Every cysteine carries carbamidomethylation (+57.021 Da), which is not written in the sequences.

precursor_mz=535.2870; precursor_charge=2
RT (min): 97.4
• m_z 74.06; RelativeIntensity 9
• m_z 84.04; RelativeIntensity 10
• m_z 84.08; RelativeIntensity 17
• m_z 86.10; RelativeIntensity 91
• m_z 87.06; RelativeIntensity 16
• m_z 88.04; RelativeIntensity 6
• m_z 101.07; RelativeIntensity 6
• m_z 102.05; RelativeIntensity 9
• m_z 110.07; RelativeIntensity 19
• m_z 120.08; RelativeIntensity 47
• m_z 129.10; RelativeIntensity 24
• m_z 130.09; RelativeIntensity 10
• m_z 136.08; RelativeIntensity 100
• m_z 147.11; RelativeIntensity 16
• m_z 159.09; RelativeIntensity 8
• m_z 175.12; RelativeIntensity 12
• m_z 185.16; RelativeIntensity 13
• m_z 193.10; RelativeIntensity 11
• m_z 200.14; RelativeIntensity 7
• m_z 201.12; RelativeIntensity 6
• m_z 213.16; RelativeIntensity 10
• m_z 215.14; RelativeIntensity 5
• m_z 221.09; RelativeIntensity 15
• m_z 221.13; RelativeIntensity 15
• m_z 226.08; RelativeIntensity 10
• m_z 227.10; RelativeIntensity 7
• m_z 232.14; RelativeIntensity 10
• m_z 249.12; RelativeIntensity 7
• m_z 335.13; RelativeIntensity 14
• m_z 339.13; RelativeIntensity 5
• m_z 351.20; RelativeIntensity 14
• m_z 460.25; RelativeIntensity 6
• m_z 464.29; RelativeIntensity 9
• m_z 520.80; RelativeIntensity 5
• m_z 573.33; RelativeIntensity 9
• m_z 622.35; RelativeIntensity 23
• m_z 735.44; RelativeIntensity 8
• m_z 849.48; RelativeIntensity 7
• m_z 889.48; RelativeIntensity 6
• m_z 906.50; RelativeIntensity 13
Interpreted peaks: 147.11 y1 | 351.20 y3 | 464.29 y4 | 622.35 y6 | 735.44 y7 | 849.48 y8 | 906.50 y9 | 221.09 b2 | 335.13 b3 | 129.10 y1-H2O | 130.09 y1-NH3 | 889.48 y9-NH3 | 193.10 a2 | 201.12 int LS | 84.08 imm(K-NH3) | 86.10 imm(L/I) | 87.06 imm(N) | 120.08 imm(F) | 136.08 imm(Y)
Call: YGNLSALGFK, probability 99%
Chemical formula: C50H76N12O14 | Intensity explained: 70% | Bonds covered: 7 of 9 | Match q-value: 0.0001 | Residues the ladder does not order: S5-A6, G8-F9

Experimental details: The analysed material came from Mus musculus. Cleaved with trypsin. Data were collected with HCD fragmentation on Q Exactive Plus.